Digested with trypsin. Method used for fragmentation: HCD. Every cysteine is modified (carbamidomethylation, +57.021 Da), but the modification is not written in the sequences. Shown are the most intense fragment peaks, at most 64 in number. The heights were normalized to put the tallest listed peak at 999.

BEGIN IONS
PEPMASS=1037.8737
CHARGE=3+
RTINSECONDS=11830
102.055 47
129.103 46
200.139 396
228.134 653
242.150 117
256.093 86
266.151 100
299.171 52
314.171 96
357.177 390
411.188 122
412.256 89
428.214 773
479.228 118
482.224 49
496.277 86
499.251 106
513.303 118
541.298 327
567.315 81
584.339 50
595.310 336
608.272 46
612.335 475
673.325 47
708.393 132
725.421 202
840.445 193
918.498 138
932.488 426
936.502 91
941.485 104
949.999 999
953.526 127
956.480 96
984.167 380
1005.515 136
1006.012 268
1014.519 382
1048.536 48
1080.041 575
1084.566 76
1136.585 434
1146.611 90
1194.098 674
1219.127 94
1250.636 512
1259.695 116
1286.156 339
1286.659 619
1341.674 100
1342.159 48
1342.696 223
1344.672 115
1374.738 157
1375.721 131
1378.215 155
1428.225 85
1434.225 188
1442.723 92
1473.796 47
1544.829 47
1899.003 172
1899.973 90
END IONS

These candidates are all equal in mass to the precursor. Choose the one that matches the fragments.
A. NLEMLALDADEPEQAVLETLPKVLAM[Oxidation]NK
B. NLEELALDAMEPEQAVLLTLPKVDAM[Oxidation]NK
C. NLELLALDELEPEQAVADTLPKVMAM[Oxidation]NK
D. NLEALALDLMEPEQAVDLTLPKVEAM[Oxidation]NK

D = NLEALALDLMEPEQAVDLTLPKVEAM[Oxidation]NK. Count of matched b and y ions: 6 for A, 6 for B, 5 for C and 27 for D.

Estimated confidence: confident, 99%
Assignments:
ion	m/z
y17++	949.999
b4	428.214
y21++	1194.098
b2	228.134
y23++ iso1	1286.659
y19++	1080.041
y22++	1250.636
b6	612.335
y20++	1136.585
y8	932.488
a2	200.139
b3	357.177
y18++	1014.519
y23++	1286.156
b6-NH3	595.310
b5	541.298
y18-NH3++	1006.012
y24++	1342.696
b7	725.421
b8	840.445
y26-NH3++	1434.225
y17	1899.003
y12	1374.738
y25++	1378.215
y18-H2O++	1005.515
b7-NH3	708.393
b9	953.526
b4-NH3	411.188
y4	479.228
a5	513.303
y11	1259.695
y17-NH3++	941.485
int LEA	314.171
b9-NH3	936.502
y10	1146.611
b10	1084.566
int QAV	299.171
a6	584.339
y13	1473.796
immonium E	102.055
y14	1544.829
y1-H2O	129.103
y5	608.272